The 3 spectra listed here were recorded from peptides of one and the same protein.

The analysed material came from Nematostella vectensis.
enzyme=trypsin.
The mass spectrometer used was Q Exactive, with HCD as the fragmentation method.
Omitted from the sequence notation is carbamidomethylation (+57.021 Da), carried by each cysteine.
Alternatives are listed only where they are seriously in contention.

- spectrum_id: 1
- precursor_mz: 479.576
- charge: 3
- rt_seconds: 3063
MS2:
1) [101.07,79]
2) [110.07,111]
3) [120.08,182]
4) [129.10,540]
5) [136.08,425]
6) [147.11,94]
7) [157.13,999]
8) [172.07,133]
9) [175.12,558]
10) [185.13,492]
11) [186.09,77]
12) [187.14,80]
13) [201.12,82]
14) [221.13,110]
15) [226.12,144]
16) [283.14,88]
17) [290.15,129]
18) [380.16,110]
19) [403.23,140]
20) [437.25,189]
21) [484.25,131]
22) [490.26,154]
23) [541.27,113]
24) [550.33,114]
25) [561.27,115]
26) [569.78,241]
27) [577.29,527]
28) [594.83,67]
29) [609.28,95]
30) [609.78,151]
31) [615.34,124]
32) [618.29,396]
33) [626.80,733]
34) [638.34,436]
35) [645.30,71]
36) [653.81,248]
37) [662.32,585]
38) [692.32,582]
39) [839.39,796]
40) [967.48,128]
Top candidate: LANGNKFDSSLDR
Confidence in the match: 99%
Could also be: -
Annotated peaks:
| m/z | ion |
|---|---|
| 120.08 | imm F |
| 157.13 | a2 |
| 172.07 | int NG |
| 175.12 | y1 |
| 185.13 | b2 |
| 186.09 | int AN |
| 201.12 | int SL |
| 290.15 | y2 |
| 403.23 | y3 |
| 484.25 | y8^2+ |
| 490.26 | y4 |
| 541.27 | y9^2+ |
| 561.27 | y10-NH3^2+ |
| 569.78 | y10^2+ |
| 577.29 | y5 |
| 618.29 | y11-NH3^2+ |
| 626.80 | y11^2+ |
| 653.81 | y12-NH3^2+ |
| 662.32 | y12^2+ |
| 692.32 | y6 |
| 839.39 | y7 |
| 967.48 | y8 |

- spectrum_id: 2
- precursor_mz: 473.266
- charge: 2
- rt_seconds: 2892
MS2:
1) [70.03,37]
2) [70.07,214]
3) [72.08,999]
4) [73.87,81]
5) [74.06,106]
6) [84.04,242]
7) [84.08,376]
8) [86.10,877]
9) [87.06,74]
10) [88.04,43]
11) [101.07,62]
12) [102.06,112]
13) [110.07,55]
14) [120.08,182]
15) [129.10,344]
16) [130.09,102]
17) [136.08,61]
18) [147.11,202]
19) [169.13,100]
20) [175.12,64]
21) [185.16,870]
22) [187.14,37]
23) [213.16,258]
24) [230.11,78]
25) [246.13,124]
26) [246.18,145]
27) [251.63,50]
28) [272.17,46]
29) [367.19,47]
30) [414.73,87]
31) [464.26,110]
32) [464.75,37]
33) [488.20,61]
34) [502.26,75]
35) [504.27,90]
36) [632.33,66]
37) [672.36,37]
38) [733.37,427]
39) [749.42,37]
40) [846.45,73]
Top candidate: VLTQEEVK
Confidence in the match: 99%
Could also be: -
Annotated peaks:
| m/z | ion |
|---|---|
| 72.08 | imm V |
| 74.06 | imm T |
| 84.04 | imm E-H2O |
| 84.08 | imm K-NH3 |
| 86.10 | imm L/I |
| 101.07 | imm Q |
| 102.06 | imm E |
| 129.10 | y1-H2O |
| 130.09 | y1-NH3 |
| 147.11 | y1 |
| 185.16 | a2 |
| 213.16 | b2 |
| 230.11 | int TQ |
| 246.18 | y2 |
| 367.19 | y6^2+ |
| 414.73 | y7-H2O^2+ |
| 464.26 | p-H2O^2+ |
| 464.75 | p-NH3^2+ |
| 488.20 | int TQEE |
| 504.27 | y4 |
| 632.33 | y5 |
| 733.37 | y6 |
| 846.45 | y7 |

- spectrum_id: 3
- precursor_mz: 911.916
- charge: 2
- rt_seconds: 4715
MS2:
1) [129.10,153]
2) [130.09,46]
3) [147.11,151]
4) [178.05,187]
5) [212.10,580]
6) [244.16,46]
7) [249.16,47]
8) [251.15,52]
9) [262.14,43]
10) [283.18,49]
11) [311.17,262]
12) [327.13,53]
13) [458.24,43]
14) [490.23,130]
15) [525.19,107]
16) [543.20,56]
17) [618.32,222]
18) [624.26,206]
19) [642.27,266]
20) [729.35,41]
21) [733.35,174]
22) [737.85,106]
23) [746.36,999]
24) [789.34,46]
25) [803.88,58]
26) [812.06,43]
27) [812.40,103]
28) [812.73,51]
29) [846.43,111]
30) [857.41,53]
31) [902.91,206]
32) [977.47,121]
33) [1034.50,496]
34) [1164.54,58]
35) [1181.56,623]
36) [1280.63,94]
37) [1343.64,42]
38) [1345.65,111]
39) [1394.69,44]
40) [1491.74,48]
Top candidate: ESDPNVFGMIDKNNDK
Confidence in the match: 99%
Could also be: -
Annotated peaks:
| m/z | ion |
|---|---|
| 129.10 | y1-H2O |
| 130.09 | y1-NH3 |
| 147.11 | y1 |
| 212.10 | int PN |
| 262.14 | y2 |
| 311.17 | int PNV |
| 327.13 | int DPN |
| 458.24 | int PNVF |
| 490.23 | y4 |
| 525.19 | b5-H2O |
| 543.20 | b5 |
| 618.32 | y5 |
| 624.26 | b6-H2O |
| 642.27 | b6 |
| 733.35 | y6 |
| 737.85 | y13-NH3^2+ |
| 746.36 | y13^2+ |
| 789.34 | b7 |
| 803.88 | y14^2+ |
| 846.43 | y7 |
| 902.91 | p-H2O^2+ |
| 977.47 | y8 |
| 1034.50 | y9 |
| 1164.54 | y10-NH3 |
| 1181.56 | y10 |
| 1280.63 | y11 |
| 1491.74 | y13 |

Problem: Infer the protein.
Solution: peptidylprolyl isomerase (NEMVEDRAFT_v1g236459, A7RLX5).

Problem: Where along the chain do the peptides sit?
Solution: LANGNKFDSSLDR (56-68), ESDPNVFGMIDKNNDK (137-152), VLTQEEVK (153-160).

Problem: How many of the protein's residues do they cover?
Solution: They account for 37 of the protein's 209 residues (18%).